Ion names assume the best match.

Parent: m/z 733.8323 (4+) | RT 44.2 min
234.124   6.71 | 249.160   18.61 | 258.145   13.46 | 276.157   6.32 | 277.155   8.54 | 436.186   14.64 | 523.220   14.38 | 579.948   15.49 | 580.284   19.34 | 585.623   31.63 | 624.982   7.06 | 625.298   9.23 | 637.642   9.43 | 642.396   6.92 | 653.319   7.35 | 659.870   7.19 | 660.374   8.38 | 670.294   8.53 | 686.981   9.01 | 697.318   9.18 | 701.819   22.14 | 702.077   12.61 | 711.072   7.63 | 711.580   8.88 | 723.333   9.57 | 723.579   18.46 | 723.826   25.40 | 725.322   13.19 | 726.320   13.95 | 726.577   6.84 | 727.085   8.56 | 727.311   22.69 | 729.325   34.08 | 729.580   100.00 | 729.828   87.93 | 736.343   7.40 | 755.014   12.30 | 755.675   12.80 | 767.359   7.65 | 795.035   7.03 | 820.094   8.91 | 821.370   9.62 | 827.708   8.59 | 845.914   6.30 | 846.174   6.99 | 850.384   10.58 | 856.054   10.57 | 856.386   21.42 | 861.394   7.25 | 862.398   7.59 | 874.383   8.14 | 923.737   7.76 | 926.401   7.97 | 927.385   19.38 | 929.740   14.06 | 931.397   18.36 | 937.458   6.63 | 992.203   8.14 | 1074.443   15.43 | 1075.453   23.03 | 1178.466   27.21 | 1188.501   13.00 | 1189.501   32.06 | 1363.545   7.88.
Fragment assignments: y2 +EK at 276.157, y3 +C[Carbamidomethyl] at 436.186, y4 +S at 523.220, y5 +F at 670.294, y6 +G at 727.311, y7 +F at 874.383, y8 +G at 931.397, y10 +SC[Carbamidomethyl] at 1178.466, b14³⁺ at 585.623, b17³⁺ +SC[Carbamidomethyl]G at 686.981, b19³⁺ +FG at 755.014, y2-H2O at 258.145, precursor-H2O⁴⁺ at 729.325, precursor-NH3⁴⁺ at 729.580, precursor-NH3⁴⁺ 13C at 729.828
Putative IDs:
1. ERVSRRFGRSFTC[Carbamidomethyl]DSC[Carbamidomethyl]GFGFSC[Carbamidomethyl]EK [probable, 90%]
Calculated mass: 2931.2963 Da; Intensity explained: 42%; Backbone bonds with an ion: 8 of 23; Protein: Zinc finger and BTB domain-containing protein 1 (ZBTB1, Q9Y2K1); Protein positions: 206-229; Taxon: Homo sapiens; Precursor neutral mass: 2931.300 Da; Residues the ladder does not order: E1-D14, S15-C16, E23-K24

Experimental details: The sample comes from Homo sapiens. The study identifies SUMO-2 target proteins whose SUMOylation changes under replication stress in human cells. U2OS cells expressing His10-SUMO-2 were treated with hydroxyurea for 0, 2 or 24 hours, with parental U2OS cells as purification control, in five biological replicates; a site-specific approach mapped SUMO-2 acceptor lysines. Sample conditions: strain: U2OS; treatment: untreated; time: 0 h; extract: His10-SUMO-2 conjugate purification (denaturing). Enzyme used for proteolysis: trypsin. Precursor fragmentation: HCD.